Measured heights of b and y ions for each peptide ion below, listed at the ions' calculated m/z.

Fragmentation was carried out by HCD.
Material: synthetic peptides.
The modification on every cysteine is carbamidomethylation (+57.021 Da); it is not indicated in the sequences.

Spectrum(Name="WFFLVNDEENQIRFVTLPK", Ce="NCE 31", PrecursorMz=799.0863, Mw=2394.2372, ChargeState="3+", x=[147.113,244.166,334.155,357.250,458.297,481.223,557.366,594.307,608.364,672.885,693.376,704.434,737.407,794.920,851.942,860.535,901.476,958.018,973.619,1031.552,1101.678,1105.086,1215.721,1702.876], abundance=[7,100,62,10,10,29,2,5,3,3,2,2,10,7,39,5,40,28,3,44,2,10,3,1], ann=["y1+","y2+","b2+","y3+","y4+","b3+","y5+","b4+","y10++","y11++","b5+","y6+","y12++","y13++","y14++","y7+","y15++","y16++","y8+","y17++","y9+","y18++","y10+","y14+"])

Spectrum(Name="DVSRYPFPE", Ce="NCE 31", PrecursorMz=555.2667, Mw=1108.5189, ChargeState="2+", x=[148.060,215.103,245.113,311.153,359.680,392.182,458.236,621.299,718.352,808.399,865.420,895.431], abundance=[7,3,100,2,4,2,3,11,2,2,71,17], ann=["y1+","b2+","y2+","b5++","b6++","y3+","b4+","b5+","b6+","y6+","b7+","y7+"])

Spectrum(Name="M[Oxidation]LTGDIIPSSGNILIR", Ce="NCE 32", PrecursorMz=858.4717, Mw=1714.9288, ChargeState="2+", x=[175.119,261.127,288.203,362.174,401.287,514.371,534.223,647.307,685.436,760.391,772.468,859.500,956.552,1069.636,1182.720,1297.747,1354.769,1455.817], abundance=[7,22,1,7,3,3,13,10,2,3,2,3,100,25,10,4,13,12], ann=["y1+","b2+","y2+","b3+","y3+","y4+","b5+","b6+","y6+","b7+","y7+","y8+","y9+","y10+","y11+","y12+","y13+","y14+"])

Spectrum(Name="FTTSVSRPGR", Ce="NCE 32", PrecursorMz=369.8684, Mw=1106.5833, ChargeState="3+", x=[175.119,232.140,243.151,249.123,286.667,329.193,336.201,379.717,430.241,480.765,485.294,572.326,671.395,758.427], abundance=[17,1,1,6,6,26,10,33,100,85,2,6,2,5], ann=["y1+","y2+","y4++","b2+","y5++","y3+","y6++","y7++","y8++","y9++","y4+","y5+","y6+","y7+"])